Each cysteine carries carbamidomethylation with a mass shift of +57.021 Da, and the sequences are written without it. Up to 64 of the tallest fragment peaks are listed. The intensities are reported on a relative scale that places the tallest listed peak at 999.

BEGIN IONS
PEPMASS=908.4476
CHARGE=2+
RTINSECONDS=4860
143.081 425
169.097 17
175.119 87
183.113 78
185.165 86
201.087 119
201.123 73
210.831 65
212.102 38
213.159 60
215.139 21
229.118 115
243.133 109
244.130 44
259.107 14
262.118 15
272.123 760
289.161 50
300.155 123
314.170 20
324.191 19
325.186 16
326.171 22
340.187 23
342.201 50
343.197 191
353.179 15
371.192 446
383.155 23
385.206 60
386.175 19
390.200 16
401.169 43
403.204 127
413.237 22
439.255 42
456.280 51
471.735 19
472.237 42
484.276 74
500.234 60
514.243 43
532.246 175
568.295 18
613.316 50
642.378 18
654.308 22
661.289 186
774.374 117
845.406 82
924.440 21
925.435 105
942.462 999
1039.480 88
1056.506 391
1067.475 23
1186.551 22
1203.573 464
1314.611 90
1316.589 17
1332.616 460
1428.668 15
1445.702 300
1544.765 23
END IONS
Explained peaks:
ion	m/z
y1 +R	175.119
y2 +N	289.161
y3 +N	403.204
y4 +E	532.246
y5 +E	661.289
y6 +L	774.374
y7 +A	845.406
y8 +P	942.462
y8++	471.735
y9 +N	1056.506
y10 +F	1203.573
y11 +E	1332.616
y12 +I	1445.702
y13 +V	1544.765
b2 +AA	143.081
b3 +E	272.123
b4 +V	371.192
b5 +I	484.276
b6 +E	613.316
y3-NH3	386.175
y8-NH3	925.435
y9-NH3	1039.480
y10-NH3	1186.551
y11-H2O	1314.611
y12-NH3	1428.668
b4-H2O	353.179
a3	244.130
a4	343.197
a5	456.280
internal PA	169.097
internal VI-CO	185.165
internal AE	201.087
internal EV-CO	201.123
internal NP	212.102
internal VI	213.159
internal IE-CO	215.139
internal EV	229.118
internal IE	243.133
internal FN	262.118
internal AEV	300.155
internal ALE	314.170
internal EVI-H2O	324.191
internal EVI	342.201
internal IEF	390.200
internal AEVI	413.237
internal PALEEN	654.308
Candidate sequences:
#1 AAEVIEFNPALEENNR (prob. 99%)
Error: +0.4 ppm | Observed mass: 1814.881 Da | Order not shown by the fragments: none

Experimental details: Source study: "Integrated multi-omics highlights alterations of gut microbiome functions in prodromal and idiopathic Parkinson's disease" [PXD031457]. Sample details: organism: human gut metagenome; material: feces. Cleavage enzyme: trypsin. Instrument = Q Exactive HF.